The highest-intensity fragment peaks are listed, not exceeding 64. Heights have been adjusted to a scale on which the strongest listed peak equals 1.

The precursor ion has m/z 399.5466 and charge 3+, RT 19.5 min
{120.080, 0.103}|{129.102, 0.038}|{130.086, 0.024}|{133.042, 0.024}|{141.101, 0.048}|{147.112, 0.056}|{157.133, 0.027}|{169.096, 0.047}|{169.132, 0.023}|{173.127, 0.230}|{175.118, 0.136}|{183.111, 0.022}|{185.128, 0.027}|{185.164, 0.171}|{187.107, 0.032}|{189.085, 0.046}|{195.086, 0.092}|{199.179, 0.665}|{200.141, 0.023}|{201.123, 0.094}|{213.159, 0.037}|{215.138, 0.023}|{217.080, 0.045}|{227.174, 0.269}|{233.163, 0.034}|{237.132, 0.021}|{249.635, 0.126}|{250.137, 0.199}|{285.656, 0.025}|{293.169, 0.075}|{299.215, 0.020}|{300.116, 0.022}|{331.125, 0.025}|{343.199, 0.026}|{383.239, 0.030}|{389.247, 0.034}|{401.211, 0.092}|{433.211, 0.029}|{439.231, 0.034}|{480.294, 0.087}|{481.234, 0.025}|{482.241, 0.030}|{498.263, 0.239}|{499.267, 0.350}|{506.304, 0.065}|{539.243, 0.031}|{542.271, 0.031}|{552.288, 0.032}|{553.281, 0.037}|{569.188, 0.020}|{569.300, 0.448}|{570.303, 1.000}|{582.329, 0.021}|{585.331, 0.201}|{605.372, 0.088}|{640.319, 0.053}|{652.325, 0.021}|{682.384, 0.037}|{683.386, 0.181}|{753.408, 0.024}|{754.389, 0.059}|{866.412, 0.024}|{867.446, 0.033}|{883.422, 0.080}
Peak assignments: a2 at 173.127 | b2 at 201.123 | y7 at 883.422 | y6 at 754.389 | y1 at 147.112 | y1-H2O at 129.102 | y9++ at 542.271 | y7-H2O++ at 433.211 | y1-NH3 at 130.086 | b2-H2O at 183.111
What it could be:
  ISLEEQVNHK, 90%
Formula: C51H85N15O18; Share of listed intensity explained: 11%; From protein: Lipid droplet-associated hydrolase (CELE_F26A3.1, Q93595); Protein positions: 114-123; Neutral mass: 1195.618 Da; Order not shown by the fragments: E5-H9

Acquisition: Organism(s): Caenorhabditis elegans. Experimental condition: material: embryos; treatment: heat stress (26 °C); extract: GFP-Trap immunoprecipitation. The enzyme used for digestion was trypsin. Fragmentation was carried out by HCD, with Orbitrap Exploris 480 as the instrument.